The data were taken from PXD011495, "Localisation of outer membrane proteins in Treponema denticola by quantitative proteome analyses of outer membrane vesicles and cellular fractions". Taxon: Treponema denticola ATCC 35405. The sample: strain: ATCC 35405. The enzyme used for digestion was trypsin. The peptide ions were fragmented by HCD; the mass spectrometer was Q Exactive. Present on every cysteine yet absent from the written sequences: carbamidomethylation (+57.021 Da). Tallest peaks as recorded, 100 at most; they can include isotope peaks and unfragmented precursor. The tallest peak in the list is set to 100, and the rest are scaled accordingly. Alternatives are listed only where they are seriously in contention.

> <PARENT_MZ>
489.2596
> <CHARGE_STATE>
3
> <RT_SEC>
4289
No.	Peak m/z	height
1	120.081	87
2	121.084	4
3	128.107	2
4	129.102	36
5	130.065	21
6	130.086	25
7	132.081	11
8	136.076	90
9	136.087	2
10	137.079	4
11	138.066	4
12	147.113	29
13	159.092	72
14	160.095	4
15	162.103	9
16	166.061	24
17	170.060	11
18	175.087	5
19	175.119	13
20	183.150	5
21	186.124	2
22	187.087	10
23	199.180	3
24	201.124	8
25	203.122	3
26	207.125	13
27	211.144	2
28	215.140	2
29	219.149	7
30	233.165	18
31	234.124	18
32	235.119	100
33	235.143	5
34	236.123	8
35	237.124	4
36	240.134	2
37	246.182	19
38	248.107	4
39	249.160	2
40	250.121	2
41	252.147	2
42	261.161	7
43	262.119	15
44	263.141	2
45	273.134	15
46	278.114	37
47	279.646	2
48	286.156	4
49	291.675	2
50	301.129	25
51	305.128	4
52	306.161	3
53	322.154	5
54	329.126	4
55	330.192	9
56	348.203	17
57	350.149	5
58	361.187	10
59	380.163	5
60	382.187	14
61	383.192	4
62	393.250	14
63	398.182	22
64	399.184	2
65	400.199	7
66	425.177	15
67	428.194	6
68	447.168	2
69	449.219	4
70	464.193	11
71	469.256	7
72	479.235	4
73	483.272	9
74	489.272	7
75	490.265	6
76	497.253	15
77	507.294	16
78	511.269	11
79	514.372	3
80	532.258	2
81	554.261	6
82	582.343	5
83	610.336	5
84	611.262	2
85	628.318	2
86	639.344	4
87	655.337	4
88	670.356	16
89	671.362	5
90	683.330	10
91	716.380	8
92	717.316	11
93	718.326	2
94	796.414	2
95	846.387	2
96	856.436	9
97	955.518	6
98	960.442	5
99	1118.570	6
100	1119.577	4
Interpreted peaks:
imm(Y): 136.076
imm(F): 120.081
imm(W): 159.092
y1-H2O: 129.102
y1: 147.113
y1-NH3: 130.086
int. PHY: 398.182
y2: 246.182
b3: 348.203
y4: 507.294
y5: 670.356
int. PHYV: 497.253
y3: 393.250
int. WYN: 464.193
b4: 511.269
int. NFV: 361.187
int. PHYVW: 683.330
y6: 856.436
b3-H2O: 330.192
a4: 483.272
int. HYV: 400.199
y8: 1118.570
b5: 610.336
y5 isotope: 671.362
a5: 582.343
a2: 183.150
imm(F) isotope: 121.084
imm(W) isotope: 160.095
imm(Y) isotope: 137.079
int. YVW: 449.219
y8 isotope: 1119.577
b2: 211.144
int. PHY isotope: 399.184
y9^2+: 628.318
b6: 796.414
int. WYNF: 611.262
Top candidate: IPHYVWYNFVK
Assignment confidence: confident, 99%
Could also be: nothing close
Chemical formula: C75H100N16O15; Error: +1.1 ppm; Explained intensity: 51%; Bond coverage: 9 of 10; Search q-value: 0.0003; Organism: Treponema denticola